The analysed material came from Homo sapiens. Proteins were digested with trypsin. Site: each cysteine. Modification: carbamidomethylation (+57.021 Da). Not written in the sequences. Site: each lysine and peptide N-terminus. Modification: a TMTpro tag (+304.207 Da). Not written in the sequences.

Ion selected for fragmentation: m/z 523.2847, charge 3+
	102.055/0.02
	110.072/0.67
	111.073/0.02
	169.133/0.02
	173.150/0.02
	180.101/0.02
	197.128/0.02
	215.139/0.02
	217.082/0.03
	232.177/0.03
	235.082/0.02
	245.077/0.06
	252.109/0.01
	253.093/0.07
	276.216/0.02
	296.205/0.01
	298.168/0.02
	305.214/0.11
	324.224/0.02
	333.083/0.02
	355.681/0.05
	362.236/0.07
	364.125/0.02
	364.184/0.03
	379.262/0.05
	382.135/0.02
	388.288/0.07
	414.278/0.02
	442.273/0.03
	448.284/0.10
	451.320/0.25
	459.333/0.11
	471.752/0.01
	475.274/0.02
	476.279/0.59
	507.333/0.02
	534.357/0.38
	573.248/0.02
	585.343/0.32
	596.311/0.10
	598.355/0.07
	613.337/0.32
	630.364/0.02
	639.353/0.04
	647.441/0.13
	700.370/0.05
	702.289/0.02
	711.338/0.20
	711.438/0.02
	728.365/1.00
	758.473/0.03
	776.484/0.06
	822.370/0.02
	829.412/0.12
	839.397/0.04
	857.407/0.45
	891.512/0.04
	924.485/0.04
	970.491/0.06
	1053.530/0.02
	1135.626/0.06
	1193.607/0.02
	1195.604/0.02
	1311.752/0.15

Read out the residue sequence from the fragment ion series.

Neutral mass 1566.832 Da (precursor m/z 523.2847, 3+).

Take water plus a proton (19.018) as the start and read the y series from the C-terminus:
y1 451.320: +432.302 = K(+304.21)
y2 598.355: +147.035 = M(+15.99)
y3 711.438: +113.083 = L/I
Last y ion to whole peptide (MH+): 856.40 = residues left unassigned

The b ions, taken from the N-terminus, build up from a proton (1.007):
b1 362.236: +361.229 = G with the terminal +304.21
b2 476.279: +114.043 = N
b3 613.337: +137.058 = H
b4 728.365: +115.028 = D
b5 857.407: +129.042 = E
b6 970.491: +113.084 = L/I
Remaining mass between the last b ion and MH+ - H2O: 579.34 = a gap, perhaps K(+304.21) + M(+15.99)

Peptide: GNHDELM(ox)K | calculated mass: 1566.832 Da. The masses do not tell L from I, so that choice is not read from the ladders.

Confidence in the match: 0.99
Marked peaks:
- 728.365: b4
- 110.072: imm H
- 476.279: b2
- 857.407: b5
- 534.357: y2-CH4SO
- 613.337: b3
- 585.343: a3
- 451.320: y1
- 711.338: b4-NH3
- 647.441: y3-CH4SO
- 829.412: a5
- 305.214: tag ion
- 448.284: a2
- 596.311: b3-NH3
- 598.355: y2
- 253.093: int(HD)
- 362.236: b1
- 970.491: b6
- 245.077: int(DE)
- 776.484: y4-CH4SO
- 700.370: a4
- 355.681: b4-H2O 2+
- 839.397: b5-H2O
- 891.512: y5-CH4SO
- 217.082: int(DE-CO)
- 711.438: y3
- 111.073: imm H isotope
- 1053.530: b7-CH4SO
- 102.055: imm E
- 382.135: int(HDE)
- 298.168: b3-H2O 2+
- 364.125: int(HDE-H2O)
- 252.109: int(NH)